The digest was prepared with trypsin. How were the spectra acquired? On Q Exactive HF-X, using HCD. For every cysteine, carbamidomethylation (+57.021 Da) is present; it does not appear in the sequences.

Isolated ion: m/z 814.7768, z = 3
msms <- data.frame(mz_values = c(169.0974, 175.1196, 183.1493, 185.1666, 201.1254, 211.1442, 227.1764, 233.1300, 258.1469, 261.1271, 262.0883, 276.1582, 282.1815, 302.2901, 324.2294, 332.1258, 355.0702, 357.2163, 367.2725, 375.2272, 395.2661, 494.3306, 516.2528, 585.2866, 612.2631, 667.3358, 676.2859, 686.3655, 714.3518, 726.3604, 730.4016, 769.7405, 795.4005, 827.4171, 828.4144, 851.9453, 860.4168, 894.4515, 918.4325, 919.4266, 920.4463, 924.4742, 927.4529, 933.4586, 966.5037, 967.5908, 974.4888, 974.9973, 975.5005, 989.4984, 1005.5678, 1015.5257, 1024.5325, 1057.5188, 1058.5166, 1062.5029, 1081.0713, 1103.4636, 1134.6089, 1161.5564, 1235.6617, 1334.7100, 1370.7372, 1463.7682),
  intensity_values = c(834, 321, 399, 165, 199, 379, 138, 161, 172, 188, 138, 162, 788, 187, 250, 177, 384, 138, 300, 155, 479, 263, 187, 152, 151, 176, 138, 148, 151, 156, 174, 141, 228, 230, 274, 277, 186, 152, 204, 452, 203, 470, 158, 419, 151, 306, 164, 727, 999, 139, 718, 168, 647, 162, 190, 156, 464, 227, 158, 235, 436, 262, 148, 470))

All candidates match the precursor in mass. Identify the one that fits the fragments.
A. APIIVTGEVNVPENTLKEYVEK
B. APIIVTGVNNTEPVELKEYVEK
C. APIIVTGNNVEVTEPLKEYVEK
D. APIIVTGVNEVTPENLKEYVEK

It's C: APIIVTGNNVEVTEPLKEYVEK. Matching b and y ions: 11 for A, 12 for B, 16 for C and 11 for D.

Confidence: 99%
Identified fragments: 276.1582 (y2), 375.2272 (y3), 667.3358 (y5), 1005.5678 (y8), 1134.6089 (y9), 1235.6617 (y10), 1334.7100 (y11), 1463.7682 (y12), 924.4742 (y16^2+), 974.9973 (y17^2+), 1024.5325 (y18^2+), 1081.0713 (y19^2+), 169.0974 (b2), 282.1815 (b3), 395.2661 (b4), 494.3306 (b5), 258.1469 (y2-18), 357.2163 (y3-18), 1015.5257 (y18-18^2+), 367.2725 (a4), 183.1493 (int PI-28), 201.1254 (int VT), 211.1442 (int PI), 227.1764 (int II), 324.2294 (int PII), 975.5005 (y17^2+ isotope)